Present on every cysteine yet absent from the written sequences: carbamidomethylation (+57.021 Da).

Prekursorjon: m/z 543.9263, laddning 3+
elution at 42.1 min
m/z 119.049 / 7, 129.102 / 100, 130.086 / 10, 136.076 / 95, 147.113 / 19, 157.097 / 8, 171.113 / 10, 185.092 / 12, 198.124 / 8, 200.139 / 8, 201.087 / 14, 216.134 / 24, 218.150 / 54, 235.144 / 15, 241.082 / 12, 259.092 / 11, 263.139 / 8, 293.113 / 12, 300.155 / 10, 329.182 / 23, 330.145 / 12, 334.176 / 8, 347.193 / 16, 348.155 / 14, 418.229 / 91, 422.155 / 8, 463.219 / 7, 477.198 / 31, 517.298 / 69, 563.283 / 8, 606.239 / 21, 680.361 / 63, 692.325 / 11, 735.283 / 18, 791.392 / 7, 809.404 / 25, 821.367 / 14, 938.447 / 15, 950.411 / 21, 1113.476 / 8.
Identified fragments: 129.102 = y1-H2O, 130.086 = y1-NH3, 136.076 = Imm-Y, 147.113 = y1, 157.097 = b3²⁺, 171.113 = int. VA, 185.092 = int. PS, 198.124 = b2-H2O, 200.139 = y2-H2O, 201.087 = int. AE, 216.134 = b2, 218.150 = y2, 235.144 = int. YV-CO, 241.082 = int. EE-H2O, 259.092 = int. EE, 263.139 = int. YV, 293.113 = int. YE, 300.155 = int. VAE, 329.182 = y3-H2O, 330.145 = int. PSY-H2O, 334.176 = int. YVA, 347.193 = y3, 348.155 = int. PSY, 418.229 = y4, 422.155 = int. YEE, 463.219 = int. EYVA, 477.198 = int. PSYE, 517.298 = y5, 563.283 = b5, 606.239 = int. PSYEE, 680.361 = y6, 692.325 = b6, 735.283 = int. PSYEEE, 791.392 = y7-H2O, 809.404 = y7, 821.367 = b7, 938.447 = y8, 950.411 = b8, 1113.476 = b9
Candidate: SKPSYEEEYVAEAK
P(correct): 99%
Chemical formula: C72H108N16O27
Precursor error: +0.1 ppm
Measured neutral mass: 1628.757 Da
Stretches of unproven order: S1-K2, S4-Y5

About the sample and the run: The sample analysed here came from Segatella baroniae B14. The digestion used trypsin. How were the spectra acquired? On Q Exactive HF, using HCD.